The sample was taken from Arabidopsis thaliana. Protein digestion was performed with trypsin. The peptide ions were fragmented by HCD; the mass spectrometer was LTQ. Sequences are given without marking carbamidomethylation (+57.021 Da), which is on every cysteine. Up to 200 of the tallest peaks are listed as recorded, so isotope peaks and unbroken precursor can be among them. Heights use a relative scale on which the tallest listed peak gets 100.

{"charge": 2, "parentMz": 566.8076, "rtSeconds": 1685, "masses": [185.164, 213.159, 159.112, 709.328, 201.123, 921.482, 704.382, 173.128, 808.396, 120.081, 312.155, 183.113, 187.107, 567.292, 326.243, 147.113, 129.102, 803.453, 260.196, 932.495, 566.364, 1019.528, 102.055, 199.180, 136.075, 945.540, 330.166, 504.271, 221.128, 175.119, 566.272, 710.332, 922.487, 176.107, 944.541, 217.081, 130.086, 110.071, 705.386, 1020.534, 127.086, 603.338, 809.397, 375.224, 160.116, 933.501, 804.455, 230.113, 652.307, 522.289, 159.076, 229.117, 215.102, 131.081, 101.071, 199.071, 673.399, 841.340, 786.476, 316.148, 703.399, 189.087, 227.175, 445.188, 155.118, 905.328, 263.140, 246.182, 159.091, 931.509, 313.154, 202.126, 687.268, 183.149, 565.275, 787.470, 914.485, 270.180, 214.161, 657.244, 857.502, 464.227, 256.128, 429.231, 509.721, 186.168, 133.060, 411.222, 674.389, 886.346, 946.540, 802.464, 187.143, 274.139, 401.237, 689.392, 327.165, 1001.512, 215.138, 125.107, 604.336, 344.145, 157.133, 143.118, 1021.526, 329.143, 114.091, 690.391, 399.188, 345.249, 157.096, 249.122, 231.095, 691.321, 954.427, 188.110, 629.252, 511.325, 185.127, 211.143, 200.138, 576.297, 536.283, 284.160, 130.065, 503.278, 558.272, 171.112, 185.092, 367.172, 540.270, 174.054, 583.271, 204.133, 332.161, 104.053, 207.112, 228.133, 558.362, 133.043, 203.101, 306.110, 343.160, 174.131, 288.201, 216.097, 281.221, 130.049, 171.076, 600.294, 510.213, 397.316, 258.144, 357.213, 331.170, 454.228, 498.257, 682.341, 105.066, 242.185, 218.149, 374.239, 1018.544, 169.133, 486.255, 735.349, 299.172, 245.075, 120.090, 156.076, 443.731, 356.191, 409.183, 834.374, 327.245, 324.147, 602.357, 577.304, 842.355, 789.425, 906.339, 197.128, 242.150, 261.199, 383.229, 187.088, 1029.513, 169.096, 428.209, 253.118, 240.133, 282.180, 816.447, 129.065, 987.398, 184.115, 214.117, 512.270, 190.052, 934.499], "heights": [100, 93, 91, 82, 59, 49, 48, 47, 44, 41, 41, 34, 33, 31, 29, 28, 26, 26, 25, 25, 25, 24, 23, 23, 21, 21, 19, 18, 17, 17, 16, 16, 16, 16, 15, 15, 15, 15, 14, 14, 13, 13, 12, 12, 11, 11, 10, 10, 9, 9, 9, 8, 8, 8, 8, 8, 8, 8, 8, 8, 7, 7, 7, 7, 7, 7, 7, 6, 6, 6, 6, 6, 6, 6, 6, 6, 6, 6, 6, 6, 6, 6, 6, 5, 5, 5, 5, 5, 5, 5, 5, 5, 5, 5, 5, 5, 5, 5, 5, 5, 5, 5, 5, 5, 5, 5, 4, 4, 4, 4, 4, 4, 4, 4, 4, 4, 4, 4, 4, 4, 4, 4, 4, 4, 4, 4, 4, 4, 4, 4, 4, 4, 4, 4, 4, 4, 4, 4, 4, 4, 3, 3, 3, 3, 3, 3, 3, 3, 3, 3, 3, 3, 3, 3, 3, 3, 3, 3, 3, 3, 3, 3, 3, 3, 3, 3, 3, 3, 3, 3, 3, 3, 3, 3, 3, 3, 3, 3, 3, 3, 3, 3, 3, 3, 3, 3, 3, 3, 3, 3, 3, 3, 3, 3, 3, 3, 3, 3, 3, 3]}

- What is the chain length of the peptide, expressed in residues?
  The peptide is 10 residues long.

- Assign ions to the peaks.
  102.06  immonium E
129.10  y1-H2O
130.09  y1-NH3
147.11  y1
173.13  a2
174.13  a2 isotope
183.11  b2-H2O
184.12  b2-H2O isotope
201.12  b2
202.13  b2 isotope
242.19  y2-H2O
260.20  y2
261.20  y2 isotope
312.16  b3-H2O
316.15  int SEV
330.17  b3
331.17  b3 isotope
344.15  int VEN(+0.98)
357.21  y3-H2O
375.22  y3
401.24  a4
411.22  b4-H2O
429.23  b4
486.26  y4-H2O
504.27  y4
512.27  b5-H2O
603.34  y5
704.38  y6
705.39  y6 isotope
803.45  y7
804.46  y7 isotope
914.49  y8-H2O
932.50  y8
933.50  y8 isotope
934.50  y8 2nd isotope
1001.51  y9-H2O
1019.53  y9
1020.53  y9 isotope

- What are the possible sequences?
  #1 LSEVTVEN(+0.98)LK, 0.99